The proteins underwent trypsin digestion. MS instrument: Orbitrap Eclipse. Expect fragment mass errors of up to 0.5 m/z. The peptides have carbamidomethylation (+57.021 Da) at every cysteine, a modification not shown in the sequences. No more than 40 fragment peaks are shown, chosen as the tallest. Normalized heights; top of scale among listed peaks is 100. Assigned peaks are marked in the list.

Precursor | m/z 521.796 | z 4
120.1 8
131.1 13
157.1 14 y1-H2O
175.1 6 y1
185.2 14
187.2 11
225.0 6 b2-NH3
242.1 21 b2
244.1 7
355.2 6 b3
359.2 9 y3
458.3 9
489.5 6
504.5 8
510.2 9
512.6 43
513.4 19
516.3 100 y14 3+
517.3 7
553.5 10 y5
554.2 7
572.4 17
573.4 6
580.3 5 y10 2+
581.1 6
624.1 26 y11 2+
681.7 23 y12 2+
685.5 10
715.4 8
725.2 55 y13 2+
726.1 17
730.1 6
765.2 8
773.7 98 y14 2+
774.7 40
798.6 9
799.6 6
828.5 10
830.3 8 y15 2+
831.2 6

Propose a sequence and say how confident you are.
LQLALPSDSSLHLRPPSPR (confidence 0.99)

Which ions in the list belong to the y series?
y1, y3, y5, y10, y11, y12, y13, y14 and y15.

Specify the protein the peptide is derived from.
Cupin domain-containing protein (TGME49_213040, S8F8V9), residues 1292 to 1310.

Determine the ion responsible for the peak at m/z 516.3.
It is y14 3+ at m/z 516.3: the last 14 residues (PSDSSLHLRPPSPR), charge 3+.

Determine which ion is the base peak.
That peak, m/z 516.3, is y14 3+: the last 14 residues (PSDSSLHLRPPSPR), charge 3+.